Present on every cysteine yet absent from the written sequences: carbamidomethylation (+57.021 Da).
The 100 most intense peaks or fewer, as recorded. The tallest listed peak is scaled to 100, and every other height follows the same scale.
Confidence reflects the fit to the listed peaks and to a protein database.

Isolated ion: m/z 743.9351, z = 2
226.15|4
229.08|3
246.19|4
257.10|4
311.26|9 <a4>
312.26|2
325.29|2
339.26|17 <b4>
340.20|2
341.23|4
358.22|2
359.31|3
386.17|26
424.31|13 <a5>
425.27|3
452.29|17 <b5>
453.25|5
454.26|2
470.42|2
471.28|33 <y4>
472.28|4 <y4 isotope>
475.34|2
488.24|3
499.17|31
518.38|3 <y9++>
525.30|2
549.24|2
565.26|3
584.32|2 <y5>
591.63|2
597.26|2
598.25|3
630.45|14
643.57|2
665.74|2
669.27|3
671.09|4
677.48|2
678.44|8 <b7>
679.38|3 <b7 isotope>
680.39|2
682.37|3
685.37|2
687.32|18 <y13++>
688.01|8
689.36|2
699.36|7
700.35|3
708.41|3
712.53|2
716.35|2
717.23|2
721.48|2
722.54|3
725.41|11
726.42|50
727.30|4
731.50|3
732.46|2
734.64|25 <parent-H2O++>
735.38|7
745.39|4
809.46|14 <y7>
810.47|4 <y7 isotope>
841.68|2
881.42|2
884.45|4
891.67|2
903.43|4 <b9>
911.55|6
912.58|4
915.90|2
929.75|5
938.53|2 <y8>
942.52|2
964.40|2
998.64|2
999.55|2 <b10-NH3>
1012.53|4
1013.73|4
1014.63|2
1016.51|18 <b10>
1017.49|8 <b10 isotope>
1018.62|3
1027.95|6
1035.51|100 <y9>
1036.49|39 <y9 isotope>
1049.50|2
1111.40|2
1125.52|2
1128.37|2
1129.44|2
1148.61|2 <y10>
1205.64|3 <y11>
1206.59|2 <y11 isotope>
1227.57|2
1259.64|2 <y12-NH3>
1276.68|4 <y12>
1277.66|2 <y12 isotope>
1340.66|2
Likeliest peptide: IPAGLPEPQIPNLK
Confidence: confident
Mods: none | Elemental formula: C69H115N17O19 | Precursor mass error: +0.1 ppm | Cleavages seen: 9 of 13 | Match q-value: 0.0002 | Stretches of unproven order: P8-Q9, P11-K14

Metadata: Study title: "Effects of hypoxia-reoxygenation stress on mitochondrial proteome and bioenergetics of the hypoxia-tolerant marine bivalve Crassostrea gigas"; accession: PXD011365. Sample organism: Magallana gigas. Experimental condition: material: gill mitochondria; extract: phosphoprotein-enriched mitochondrial proteins. For digestion, trypsin was used. Fragment masses are of low resolution, good to about 0.5 m/z.